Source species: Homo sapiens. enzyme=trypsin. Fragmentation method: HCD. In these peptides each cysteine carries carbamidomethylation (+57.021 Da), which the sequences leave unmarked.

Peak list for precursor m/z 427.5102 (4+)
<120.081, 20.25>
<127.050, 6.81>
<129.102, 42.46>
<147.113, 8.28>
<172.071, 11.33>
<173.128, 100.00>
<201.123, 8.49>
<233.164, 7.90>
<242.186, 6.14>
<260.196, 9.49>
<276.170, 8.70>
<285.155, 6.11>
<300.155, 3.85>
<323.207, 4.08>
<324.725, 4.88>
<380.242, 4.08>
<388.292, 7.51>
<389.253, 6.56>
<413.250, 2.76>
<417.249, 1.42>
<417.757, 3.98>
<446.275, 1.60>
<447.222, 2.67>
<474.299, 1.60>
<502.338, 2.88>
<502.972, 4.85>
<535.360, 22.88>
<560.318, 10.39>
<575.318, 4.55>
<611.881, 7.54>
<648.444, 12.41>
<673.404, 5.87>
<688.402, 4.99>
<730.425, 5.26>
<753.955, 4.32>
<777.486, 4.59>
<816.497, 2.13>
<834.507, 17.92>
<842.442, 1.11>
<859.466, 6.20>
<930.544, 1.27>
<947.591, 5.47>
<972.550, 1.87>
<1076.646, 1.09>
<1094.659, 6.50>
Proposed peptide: SIGNIKFIGELFKLK (0.50); else SLGNIKFIGELFKLK (0.50)
The I/L forms fit the peaks equally well.
Measured neutral mass: 1706.012 Da
Ion assignments (best match): [(120.081, "immonium F"), (129.102, "y1-H2O+"), (147.113, "y1+"), (172.071, "internal GN"), (173.128, "a2+"), (201.123, "b2+"), (242.186, "y2-H2O+"), (260.196, "y2+"), (276.170, "internal KF"), (285.155, "internal IGN"), (300.155, "internal IGE"), (324.725, "y5++"), (380.242, "y6-H2O++"), (388.292, "y3+"), (389.253, "internal IKF"), (413.250, "internal GNIK"), (417.757, "y7++"), (446.275, "internal KFIG"), (447.222, "internal FIGE"), (474.299, "y8++"), (502.338, "internal IKFI"), (502.972, "y13+++"), (535.360, "y4+"), (611.881, "y10++"), (648.444, "y5+"), (753.955, "y13++"), (777.486, "y6+"), (816.497, "y7-H2O+"), (834.507, "y7+"), (930.544, "b9+"), (947.591, "y8+"), (1076.646, "y9-H2O+"), (1094.659, "y9+")]